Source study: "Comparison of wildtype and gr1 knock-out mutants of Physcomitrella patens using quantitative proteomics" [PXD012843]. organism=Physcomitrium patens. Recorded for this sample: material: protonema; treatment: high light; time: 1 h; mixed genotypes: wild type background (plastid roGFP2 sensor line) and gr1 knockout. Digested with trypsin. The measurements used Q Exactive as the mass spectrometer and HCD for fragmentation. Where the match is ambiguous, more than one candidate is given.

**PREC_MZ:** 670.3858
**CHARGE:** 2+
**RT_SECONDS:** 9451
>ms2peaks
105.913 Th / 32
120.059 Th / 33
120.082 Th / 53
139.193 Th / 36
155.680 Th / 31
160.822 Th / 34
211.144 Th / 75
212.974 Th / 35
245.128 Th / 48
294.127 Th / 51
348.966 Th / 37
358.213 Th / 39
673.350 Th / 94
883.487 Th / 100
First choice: LPFVPIPGDGLSK
Reliability: 0.90
Calculated monoisotopic mass: 1338.7547 Da | Intensity explained: 59% | Source protein: NAD-dependent epimerase/dehydratase domain-containing protein (LOC112291441, A9SHF0) | Location: 245-257 | Observed mass: 1338.757 Da
Matched peaks:
- immonium F, 120.082
- b2+, 211.144
- int PF, 245.128
- b3+, 358.213
- y7+, 673.350
- y9+, 883.487